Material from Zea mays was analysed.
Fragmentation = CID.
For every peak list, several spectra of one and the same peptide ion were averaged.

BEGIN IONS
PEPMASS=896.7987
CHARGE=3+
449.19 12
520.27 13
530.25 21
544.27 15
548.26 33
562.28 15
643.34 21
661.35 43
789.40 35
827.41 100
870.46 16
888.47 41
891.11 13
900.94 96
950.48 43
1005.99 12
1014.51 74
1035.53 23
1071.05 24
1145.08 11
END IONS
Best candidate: VSVDFIQVFPPAVGAGGDKDAAVAAMR
Assignment confidence: 60%
Runners-up: anything else (40%)
Fragment matches: int. SVDF = 449.19, a5 = 520.27, b5-H2O = 530.25, b5 = 548.26, b6-H2O = 643.34, b6 = 661.35, b7 = 789.40, y18++ = 827.41, b8-H2O = 870.46, b8 = 888.47, p-NH3+++ = 891.11, y19++ = 900.94, y20++ = 950.48, y21-NH3++ = 1005.99, y21++ = 1014.51, b9 = 1035.53, y22++ = 1071.05